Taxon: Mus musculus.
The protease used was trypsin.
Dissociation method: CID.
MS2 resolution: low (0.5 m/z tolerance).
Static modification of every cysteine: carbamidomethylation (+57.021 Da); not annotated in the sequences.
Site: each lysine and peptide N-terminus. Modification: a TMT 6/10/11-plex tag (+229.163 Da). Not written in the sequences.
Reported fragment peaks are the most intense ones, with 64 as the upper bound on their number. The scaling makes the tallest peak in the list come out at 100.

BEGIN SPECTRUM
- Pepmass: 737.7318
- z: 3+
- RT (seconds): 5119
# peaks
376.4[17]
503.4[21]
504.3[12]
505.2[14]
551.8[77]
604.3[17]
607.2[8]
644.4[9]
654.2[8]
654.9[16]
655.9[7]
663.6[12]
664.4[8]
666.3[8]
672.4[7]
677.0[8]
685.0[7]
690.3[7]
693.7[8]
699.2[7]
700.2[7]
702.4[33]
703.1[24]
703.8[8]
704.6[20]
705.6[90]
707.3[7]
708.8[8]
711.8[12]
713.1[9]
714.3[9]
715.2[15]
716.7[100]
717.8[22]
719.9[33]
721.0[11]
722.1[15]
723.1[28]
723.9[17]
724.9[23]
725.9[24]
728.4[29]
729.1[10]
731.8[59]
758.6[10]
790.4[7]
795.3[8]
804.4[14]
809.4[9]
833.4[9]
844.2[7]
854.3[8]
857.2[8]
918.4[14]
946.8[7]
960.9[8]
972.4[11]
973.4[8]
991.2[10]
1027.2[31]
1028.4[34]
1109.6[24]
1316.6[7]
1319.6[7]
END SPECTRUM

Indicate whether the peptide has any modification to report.
Modifications to report: none.

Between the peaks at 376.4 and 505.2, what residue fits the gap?
The gap amounts to 128.8; the matching residue is glutamate (E) at residue mass 129.0.

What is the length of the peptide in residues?
Length: 14 residues.

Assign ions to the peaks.
705.6 = y(9)^2 | 551.8 = b(7)^2 | 731.8 = prec-18^3 | 1109.6 = y(7) | 604.3 = y(3) | 376.4 = y(1) | 918.4 = b(13)^2 | 804.4 = b(11)^2 | 505.2 = y(2) | 833.4 = y(5) | 714.3 = y(4)-18 | 854.3 = b(12)^2 | 690.3 = b(9)^2

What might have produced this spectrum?
AENTRWDYLTQVEK
ID confidence: confident

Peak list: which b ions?
b7, b9, b11, b12 and b13.

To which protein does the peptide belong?
Calcyclin-binding protein (Cacybp, Q9CXW3), residues 159 to 172.